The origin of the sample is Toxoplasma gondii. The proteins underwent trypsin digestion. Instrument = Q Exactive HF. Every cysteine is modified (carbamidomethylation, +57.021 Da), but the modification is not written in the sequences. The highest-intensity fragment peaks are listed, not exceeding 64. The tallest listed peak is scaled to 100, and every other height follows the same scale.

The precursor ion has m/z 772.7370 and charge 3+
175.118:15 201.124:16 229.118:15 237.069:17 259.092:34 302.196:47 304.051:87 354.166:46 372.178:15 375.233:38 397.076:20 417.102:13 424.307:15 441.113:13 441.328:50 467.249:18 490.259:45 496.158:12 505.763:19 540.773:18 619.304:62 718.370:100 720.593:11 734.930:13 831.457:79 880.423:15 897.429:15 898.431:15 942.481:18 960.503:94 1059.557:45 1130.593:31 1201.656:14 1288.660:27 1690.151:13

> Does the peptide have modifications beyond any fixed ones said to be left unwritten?
No.

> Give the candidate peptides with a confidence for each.
EEILSNGATISAAVELVEDSIR, probability 99%

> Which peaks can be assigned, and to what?
175.118 is y1; 201.124 is int LS; 229.118 is int VE; 259.092 is b2; 354.166 is b3-H2O; 372.178 is b3; 375.233 is y3; 467.249 is b4-H2O; 490.259 is y4; 619.304 is y5; 718.370 is y6; 831.457 is y7; 897.429 is b9-H2O; 898.431 is b9-NH3; 942.481 is y8-H2O; 960.503 is y8; 1059.557 is y9; 1130.593 is y10; 1201.656 is y11; 1288.660 is y12

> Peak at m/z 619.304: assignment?
m/z 619.304 represents y5, namely the last 5 residues (EDSIR), charge 1+.

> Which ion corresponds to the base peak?
The peak at m/z 718.370 is the ion y6, which here means the last 6 residues (VEDSIR), charge 1+.

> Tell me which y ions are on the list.
y1, y3, y4, y5, y6, y7, y8, y9, y10, y11 and y12.

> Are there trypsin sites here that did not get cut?
None present.